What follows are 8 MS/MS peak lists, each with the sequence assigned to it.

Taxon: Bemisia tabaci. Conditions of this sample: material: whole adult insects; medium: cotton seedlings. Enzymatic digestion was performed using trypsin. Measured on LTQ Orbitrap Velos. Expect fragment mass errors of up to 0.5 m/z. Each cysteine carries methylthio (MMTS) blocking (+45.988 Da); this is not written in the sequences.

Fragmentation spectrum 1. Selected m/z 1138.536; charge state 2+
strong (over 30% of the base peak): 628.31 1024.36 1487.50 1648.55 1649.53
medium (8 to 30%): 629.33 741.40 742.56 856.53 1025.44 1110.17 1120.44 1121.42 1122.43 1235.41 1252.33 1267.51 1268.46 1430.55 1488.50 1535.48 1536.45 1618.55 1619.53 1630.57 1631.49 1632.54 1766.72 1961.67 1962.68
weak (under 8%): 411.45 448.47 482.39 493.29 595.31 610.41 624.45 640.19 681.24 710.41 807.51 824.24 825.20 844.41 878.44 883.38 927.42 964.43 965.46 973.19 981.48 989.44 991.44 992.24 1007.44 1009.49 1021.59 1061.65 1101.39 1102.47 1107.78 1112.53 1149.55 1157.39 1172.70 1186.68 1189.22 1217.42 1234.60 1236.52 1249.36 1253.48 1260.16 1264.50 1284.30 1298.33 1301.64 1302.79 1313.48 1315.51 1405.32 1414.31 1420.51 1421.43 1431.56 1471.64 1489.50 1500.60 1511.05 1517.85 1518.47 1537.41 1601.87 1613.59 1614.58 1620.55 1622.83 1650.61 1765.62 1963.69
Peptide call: FSLYFMGYENPADIPTDPAK
P(correct): 99%
Runners-up: none
Bonds covered: 11 of 19
Stretches of unproven order: F1-Y4, E9-N10, P15-D17, P18-K20
Matched peaks: 628.31 (y6), 741.40 (y7), 927.42 (y9), 1024.36 (y10), 1267.51 (y12), 1430.55 (y13), 1487.50 (y14), 1618.55 (y15), 1765.62 (y16), 883.38 (y16 2+), 1252.33 (b10), 1420.51 (b12), 1535.48 (b13), 1648.55 (b14), 1961.67 (b17), 1007.44 (y10-NH3), 1249.36 (y12-H2O), 640.19 (b5-H2O), 1235.41 (b10-NH3), 1518.47 (b13-NH3), 1630.57 (b14-H2O), 1631.49 (b14-NH3), 1120.44 (y11-H2O or b9-H2O), 629.33 (y6 M+1), 742.56 (y7 M+1), 1025.44 (y10 M+1), 1236.52 (b10-NH3 M+1), 1253.48 (b10 M+1), 1268.46 (y12 M+1), 1421.43 (b12 M+1), 1431.56 (y13 M+1), 1488.50 (y14 M+1), 1536.45 (b13 M+1), 1619.53 (y15 M+1), 1632.54 (b14-NH3 M+1), 1649.53 (b14 M+1), 1766.72 (y16 M+1), 1962.68 (b17 M+1)

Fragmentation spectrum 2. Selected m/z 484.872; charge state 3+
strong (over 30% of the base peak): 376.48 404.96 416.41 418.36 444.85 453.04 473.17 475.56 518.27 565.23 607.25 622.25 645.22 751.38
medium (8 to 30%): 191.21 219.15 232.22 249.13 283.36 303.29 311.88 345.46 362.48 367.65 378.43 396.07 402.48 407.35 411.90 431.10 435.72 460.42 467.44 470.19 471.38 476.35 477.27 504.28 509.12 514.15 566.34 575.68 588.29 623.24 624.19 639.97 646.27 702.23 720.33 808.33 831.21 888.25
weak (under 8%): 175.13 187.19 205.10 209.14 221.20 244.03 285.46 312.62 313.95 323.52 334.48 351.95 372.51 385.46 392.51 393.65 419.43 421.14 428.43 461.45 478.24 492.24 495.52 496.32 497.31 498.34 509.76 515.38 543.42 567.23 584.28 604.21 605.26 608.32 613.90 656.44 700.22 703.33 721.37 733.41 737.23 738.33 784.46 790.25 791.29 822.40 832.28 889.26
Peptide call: AHSSMMGEGFDQR
P(correct): 99%
Runners-up: none
Bonds covered: 9 of 12
Stretches of unproven order: A1-H2, S3-M5
Matched peaks: 175.13 (y1), 303.29 (y2), 418.36 (y3), 565.23 (y4), 283.36 (y4 2+), 622.25 (y5), 311.88 (y5 2+), 751.38 (y6), 376.48 (y6 2+), 808.33 (y7), 404.96 (y7 2+), 470.19 (y8 2+), 209.14 (b2), 514.15 (b5), 645.22 (b6), 702.23 (b7), 831.21 (b8), 416.41 (b8 2+), 888.25 (b9), 444.85 (b9 2+), 518.27 (b10 2+), 575.68 (b11 2+), 639.97 (b12 2+), 604.21 (y5-H2O), 407.35 (b8-H2O 2+), 435.72 (b9-H2O 2+), 419.43 (y3 M+1), 566.34 (y4 M+1), 623.24 (y5 M+1), 646.27 (b6 M+1), 703.33 (b7 M+1), 832.28 (b8 M+1), 889.26 (b9 M+1)

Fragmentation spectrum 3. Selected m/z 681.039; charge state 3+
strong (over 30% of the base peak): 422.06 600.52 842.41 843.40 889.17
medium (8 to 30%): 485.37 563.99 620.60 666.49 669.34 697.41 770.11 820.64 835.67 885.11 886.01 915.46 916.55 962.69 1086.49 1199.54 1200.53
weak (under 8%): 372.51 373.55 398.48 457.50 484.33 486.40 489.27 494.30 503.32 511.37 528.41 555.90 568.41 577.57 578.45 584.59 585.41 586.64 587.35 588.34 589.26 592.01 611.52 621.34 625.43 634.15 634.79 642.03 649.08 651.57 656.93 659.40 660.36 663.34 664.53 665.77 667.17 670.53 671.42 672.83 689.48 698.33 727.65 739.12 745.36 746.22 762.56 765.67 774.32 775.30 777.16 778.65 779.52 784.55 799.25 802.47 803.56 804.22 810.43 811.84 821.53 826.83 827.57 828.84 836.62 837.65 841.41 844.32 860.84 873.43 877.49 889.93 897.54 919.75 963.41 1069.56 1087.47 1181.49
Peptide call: EFLIWLIGNIPGNEGLAGK
P(correct): 99%
Runners-up: none
Bonds covered: 6 of 18
Stretches of unproven order: E1-I4, W5-L6, G8-N9, G12-K19
Matched peaks: 745.36 (y8), 842.41 (y9), 422.06 (y9 2+), 563.99 (y12 2+), 620.60 (y13 2+), 770.11 (y15 2+), 503.32 (b4), 802.47 (b6), 915.46 (b7), 1086.49 (b9), 1199.54 (b10), 600.52 (b10 2+), 803.56 (b6 M+1), 843.40 (y9 M+1), 916.55 (b7 M+1), 1087.47 (b9 M+1)

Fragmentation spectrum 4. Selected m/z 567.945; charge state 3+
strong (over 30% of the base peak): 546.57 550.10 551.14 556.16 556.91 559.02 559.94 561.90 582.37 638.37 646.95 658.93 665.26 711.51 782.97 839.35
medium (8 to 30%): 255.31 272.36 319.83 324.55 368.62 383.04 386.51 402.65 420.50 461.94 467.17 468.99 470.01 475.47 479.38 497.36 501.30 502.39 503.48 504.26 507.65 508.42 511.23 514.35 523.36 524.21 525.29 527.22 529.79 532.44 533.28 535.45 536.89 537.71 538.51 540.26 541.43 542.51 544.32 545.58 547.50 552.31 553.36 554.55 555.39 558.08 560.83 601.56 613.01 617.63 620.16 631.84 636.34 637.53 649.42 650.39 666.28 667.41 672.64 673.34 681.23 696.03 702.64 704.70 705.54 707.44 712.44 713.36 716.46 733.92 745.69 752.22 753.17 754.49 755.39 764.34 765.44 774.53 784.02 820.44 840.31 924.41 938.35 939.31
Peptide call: HGVANWVVSNHDNPR
P(correct): 99%
Runners-up: none
Bonds covered: 9 of 14
Stretches of unproven order: V3-W6, N13-R15
Matched peaks: 501.30 (y4), 638.37 (y5), 752.22 (y6), 839.35 (y7), 938.35 (y8), 754.49 (y13 2+), 782.97 (y14 2+), 665.26 (b6), 658.93 (b12 2+), 764.34 (b7 or b14 2+), 561.90 (precursor-H2O 3+), 666.28 (b6 M+1), 840.31 (y7 M+1), 939.31 (y8 M+1)

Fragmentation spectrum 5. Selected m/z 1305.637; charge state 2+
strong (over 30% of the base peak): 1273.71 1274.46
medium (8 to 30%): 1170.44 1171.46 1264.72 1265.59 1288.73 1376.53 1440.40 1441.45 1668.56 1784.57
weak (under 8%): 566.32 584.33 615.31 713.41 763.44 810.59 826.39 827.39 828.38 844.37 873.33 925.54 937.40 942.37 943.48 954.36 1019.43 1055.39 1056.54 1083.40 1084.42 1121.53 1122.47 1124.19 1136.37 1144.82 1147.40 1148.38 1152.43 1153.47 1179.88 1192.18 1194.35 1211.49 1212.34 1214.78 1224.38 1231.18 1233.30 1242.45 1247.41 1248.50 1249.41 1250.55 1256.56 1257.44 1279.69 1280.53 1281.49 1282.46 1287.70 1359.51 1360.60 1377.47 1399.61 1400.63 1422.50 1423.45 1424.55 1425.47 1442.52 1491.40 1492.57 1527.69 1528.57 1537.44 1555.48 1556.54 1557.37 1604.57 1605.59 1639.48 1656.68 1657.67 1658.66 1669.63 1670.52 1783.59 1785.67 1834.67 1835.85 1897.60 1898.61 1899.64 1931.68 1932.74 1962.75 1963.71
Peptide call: KIQTIENDLDQTQEQFM[+15.9949]QVSAK
P(correct): 99%
Runners-up: none
Bonds covered: 11 of 21
Stretches of unproven order: K1-I5, Q11-T12, M17-K22
Matched peaks: 826.39 (y7), 954.36 (y8), 1083.40 (y9), 1211.49 (y10), 1440.40 (y12), 1555.48 (y13), 1668.56 (y14), 1783.59 (y15), 1897.60 (y16), 584.33 (b5), 942.37 (b8), 1055.39 (b9), 1170.44 (b10), 1399.61 (b12), 1527.69 (b13), 1656.68 (b14), 1784.57 (b15), 1931.68 (b16), 1422.50 (y12-H2O), 1423.45 (y12-NH3), 1537.44 (y13-H2O), 566.32 (b5-H2O), 1152.43 (b10-H2O), 1153.47 (b10-NH3), 1280.53 (b11-H2O), 943.48 (b8 M+1), 1056.54 (b9 M+1), 1084.42 (y9 M+1), 1171.46 (b10 M+1), 1212.34 (y10 M+1), 1400.63 (b12 M+1), 1424.55 (y12-NH3 M+1), 1441.45 (y12 M+1), 1556.54 (y13 M+1), 1657.67 (b14 M+1), 1669.63 (y14 M+1), 1785.67 (b15 M+1), 1898.61 (y16 M+1), 1932.74 (b16 M+1)

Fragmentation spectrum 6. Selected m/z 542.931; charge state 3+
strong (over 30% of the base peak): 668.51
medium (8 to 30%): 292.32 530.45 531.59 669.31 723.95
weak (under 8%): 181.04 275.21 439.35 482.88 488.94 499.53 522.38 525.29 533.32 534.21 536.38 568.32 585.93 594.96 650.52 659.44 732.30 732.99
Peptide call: YQFEGSTTTHLSGAK
P(correct): 90%
Runners-up: none
Bonds covered: 3 of 14
Stretches of unproven order: Y1-Q2, G5-K15
Matched peaks: 530.45 (y11 2+), 594.96 (y12 2+), 668.51 (y13 2+), 292.32 (b2), 585.93 (y12-H2O 2+), 659.44 (y13-H2O 2+)

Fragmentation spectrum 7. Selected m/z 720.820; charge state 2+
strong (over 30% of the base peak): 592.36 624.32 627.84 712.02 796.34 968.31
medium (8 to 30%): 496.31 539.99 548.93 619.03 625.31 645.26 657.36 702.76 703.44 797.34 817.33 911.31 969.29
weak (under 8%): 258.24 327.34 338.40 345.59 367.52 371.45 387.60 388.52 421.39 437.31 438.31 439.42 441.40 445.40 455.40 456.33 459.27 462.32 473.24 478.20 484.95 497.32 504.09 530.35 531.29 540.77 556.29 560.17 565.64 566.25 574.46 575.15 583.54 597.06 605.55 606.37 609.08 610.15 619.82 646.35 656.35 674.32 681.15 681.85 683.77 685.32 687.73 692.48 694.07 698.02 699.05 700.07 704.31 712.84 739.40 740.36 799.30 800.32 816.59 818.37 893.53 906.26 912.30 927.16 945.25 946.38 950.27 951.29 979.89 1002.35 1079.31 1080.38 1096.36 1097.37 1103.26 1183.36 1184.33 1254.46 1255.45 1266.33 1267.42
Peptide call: GEASQGDGDKGTYR
P(correct): 99%
Runners-up: none
Bonds covered: 9 of 13
Stretches of unproven order: G1-E2, G11-R14
Matched peaks: 496.31 (y4), 624.32 (y5), 739.40 (y6), 796.34 (y7), 911.31 (y8), 968.31 (y9), 1096.36 (y10), 548.93 (y10 2+), 1183.36 (y11), 592.36 (y11 2+), 1254.46 (y12), 627.84 (y12 2+), 258.24 (b3), 473.24 (b5), 530.35 (b6), 645.26 (b7), 817.33 (b9), 945.25 (b10), 539.99 (y10-H2O 2+), 619.03 (y12-H2O 2+), 799.30 (b9-H2O), 712.02 (precursor-H2O 2+), 497.32 (y4 M+1), 625.31 (y5 M+1), 646.35 (b7 M+1), 740.36 (y6 M+1), 797.34 (y7 M+1), 818.37 (b9 M+1), 912.30 (y8 M+1), 946.38 (b10 M+1), 969.29 (y9 M+1), 1097.37 (y10 M+1), 1184.33 (y11 M+1), 1255.45 (y12 M+1)

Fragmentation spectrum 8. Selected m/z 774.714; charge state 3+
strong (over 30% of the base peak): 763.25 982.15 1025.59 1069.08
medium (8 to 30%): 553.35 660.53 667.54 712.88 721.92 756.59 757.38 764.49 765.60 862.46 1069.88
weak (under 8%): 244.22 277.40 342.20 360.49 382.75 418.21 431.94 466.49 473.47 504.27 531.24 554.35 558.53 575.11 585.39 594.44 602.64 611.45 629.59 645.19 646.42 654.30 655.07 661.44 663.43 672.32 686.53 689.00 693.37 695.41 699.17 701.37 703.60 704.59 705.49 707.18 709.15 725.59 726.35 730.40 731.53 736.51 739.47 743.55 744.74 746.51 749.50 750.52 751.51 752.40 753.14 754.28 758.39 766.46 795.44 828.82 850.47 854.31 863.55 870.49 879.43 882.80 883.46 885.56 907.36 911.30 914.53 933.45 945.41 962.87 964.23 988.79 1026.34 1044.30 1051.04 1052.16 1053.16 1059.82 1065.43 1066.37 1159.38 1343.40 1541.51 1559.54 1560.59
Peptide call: GQSSPTGGLEGESSSVVPIPGSHR
P(correct): 99%
Runners-up: none
Bonds covered: 8 of 23
Stretches of unproven order: G1-Q2, T6-E10, G11-V16, P18-I19, P20-R24
Matched peaks: 553.35 (y5), 763.25 (y7), 862.46 (y8), 933.45 (y19 2+), 982.15 (y20 2+), 1025.59 (y21 2+), 1069.08 (y22 2+), 914.53 (b10), 667.54 (y13-H2O 2+), 654.30 (b8-H2O), 721.92 (b16-H2O 2+), 757.38 (a9), 554.35 (y5 M+1), 863.55 (y8 M+1)